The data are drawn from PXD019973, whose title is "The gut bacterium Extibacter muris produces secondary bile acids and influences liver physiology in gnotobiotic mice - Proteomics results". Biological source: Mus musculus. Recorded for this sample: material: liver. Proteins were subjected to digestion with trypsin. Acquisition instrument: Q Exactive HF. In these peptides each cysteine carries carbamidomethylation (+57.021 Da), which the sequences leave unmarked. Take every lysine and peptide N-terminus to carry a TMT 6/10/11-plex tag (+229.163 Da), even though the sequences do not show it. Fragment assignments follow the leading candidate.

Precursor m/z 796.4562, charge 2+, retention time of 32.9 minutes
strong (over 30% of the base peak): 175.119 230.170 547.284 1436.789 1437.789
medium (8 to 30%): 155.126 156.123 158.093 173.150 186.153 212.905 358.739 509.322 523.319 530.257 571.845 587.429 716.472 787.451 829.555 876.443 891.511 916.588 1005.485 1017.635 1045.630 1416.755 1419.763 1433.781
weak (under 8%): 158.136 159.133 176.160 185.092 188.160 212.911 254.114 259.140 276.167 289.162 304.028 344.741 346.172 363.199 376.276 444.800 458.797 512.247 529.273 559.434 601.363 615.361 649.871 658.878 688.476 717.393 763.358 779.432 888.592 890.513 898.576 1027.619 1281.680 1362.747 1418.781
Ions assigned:
- y1-NH3, 158.093
- y1, 175.119
- int PS, 185.092
- cleaved tag, 230.170
- y2-NH3, 259.140
- y2, 276.167
- y3-NH3, 346.172
- y3, 363.199
- b5²⁺, 523.319
- y5-H2O, 529.273
- y5-NH3, 530.257
- y5, 547.284
- a1, 559.434
- b6²⁺, 571.845
- b1, 587.429
- b7²⁺, 615.361
- b8-H2O²⁺, 649.871
- b8²⁺, 658.878
- a2, 688.476
- b2, 716.472
- y7, 763.358
- prec-H2O²⁺, 787.451
- b3, 829.555
- y8, 876.443
- a4, 888.592
- b4-H2O, 898.576
- b4, 916.588
- y9, 1005.485
- a5, 1017.635
- b5-H2O, 1027.619
- b5, 1045.630
Likeliest peptide: KELSEPSSTR [99%]
Calculated monoisotopic mass: 1590.8983 Da | Precursor mass error: -0.3 ppm | Bond coverage: 9 of 9 | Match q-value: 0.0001 | Protein's organism: Mus musculus | Observed mass: 1590.898 Da | Residues the ladder does not order: none